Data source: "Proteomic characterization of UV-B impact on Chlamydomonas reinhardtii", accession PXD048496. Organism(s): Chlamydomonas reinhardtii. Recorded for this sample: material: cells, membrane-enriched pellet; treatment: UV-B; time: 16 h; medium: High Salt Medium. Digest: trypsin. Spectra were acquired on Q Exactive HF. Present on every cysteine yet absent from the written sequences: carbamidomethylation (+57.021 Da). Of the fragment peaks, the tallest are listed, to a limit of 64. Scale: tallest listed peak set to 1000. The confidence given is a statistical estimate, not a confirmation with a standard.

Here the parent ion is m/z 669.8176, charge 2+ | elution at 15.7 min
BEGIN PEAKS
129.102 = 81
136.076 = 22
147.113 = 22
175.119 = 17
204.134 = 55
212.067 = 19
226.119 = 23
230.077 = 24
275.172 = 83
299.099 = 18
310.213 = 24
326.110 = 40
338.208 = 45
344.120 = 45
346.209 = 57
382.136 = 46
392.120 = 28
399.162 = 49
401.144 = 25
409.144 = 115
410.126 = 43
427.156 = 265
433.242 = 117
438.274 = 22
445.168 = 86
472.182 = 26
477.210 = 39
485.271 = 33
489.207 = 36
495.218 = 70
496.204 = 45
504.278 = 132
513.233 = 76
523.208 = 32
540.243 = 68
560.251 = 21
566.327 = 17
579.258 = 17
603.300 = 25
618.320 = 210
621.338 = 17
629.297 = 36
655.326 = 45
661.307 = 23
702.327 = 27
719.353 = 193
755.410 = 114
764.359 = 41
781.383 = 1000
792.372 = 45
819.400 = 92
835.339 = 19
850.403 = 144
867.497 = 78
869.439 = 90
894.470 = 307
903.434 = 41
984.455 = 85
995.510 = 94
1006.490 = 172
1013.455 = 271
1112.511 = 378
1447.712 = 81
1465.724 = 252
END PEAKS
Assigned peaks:
m/z 147.113: y1 +K
m/z 204.134: y2 +G
m/z 275.172: y3 +A
m/z 346.209: y4 +A
m/z 433.242: y5 +S
m/z 504.278: y6 +A
m/z 618.320: y7 +N
m/z 781.383: y8 +Y
m/z 894.470: y9 +I
m/z 995.510: y10 +T
m/z 230.077: b2 +(+27.99)-SN
m/z 344.120: b3 +N
m/z 445.168: b4 +T
m/z 129.102: y1-H2O
m/z 764.359: y8-NH3
m/z 603.300: y12-H2O²⁺
m/z 212.067: b2-H2O
m/z 326.110: b3-H2O
m/z 427.156: b4-H2O
m/z 540.243: b5-H2O
m/z 661.307: precursor-NH3²⁺
m/z 136.076: imm. Y
Best hit: (+27.99)-SNNTIYNASAAGK (0.90)
Calculated monoisotopic mass: 1337.6212 Da
Precursor mass error: -0.4 ppm
Matched intensity: 48%
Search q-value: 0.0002
From protein: Cytochrome f (petA, P23577)
Organism: Chlamydomonas reinhardtii
Neutral mass: 1337.621 Da
Stretches of unproven order: S1-N2